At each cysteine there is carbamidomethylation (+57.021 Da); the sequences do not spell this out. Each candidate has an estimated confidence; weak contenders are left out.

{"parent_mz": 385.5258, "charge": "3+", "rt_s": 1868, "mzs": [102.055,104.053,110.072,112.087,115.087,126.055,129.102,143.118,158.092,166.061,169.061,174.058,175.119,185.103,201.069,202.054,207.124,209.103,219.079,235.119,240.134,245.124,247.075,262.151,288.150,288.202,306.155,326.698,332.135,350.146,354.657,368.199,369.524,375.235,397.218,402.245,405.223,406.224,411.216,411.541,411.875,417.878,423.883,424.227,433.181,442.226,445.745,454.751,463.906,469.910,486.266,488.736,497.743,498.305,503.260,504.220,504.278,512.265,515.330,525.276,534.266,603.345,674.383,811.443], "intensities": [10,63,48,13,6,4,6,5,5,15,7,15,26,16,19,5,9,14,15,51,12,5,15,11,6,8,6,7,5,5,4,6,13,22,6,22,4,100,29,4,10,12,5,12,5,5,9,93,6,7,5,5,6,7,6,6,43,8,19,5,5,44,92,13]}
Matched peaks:
mz,ion
102.055,imm E
104.053,imm M
110.072,imm H
112.087,imm R-NH3
158.092,y1-NH3
175.119,y1
207.124,int. PH-CO
209.103,int. HA
219.079,a2
235.119,int. PH
245.124,y2-NH3
247.075,b2
262.151,y2
306.155,int. PHA
350.146,int. DPH
375.235,y3
397.218,y7-H2O++
405.223,int. PHAV
406.224,y7++
445.745,y8-H2O++
454.751,y8++
486.266,y4-H2O
503.260,y9-H2O++
504.278,y4
512.265,y9++
534.266,int. PHAVE
603.345,y5
674.383,y6
811.443,y7
Hits:
  MDPHAVEISR (secure, 99%)
Modifications: none; Formula: C48H79N15O16S; Calculated monoisotopic mass: 1153.5550 Da; Error: +0.5 ppm; Protein: ETS domain-containing protein Elk-3 (ELK3, P41970); Protein's organism: Homo sapiens; Measured neutral mass: 1153.556 Da; Order taken from the database: none

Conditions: The material is from Homo sapiens. Protease used: trypsin. The fragmentation method was HCD.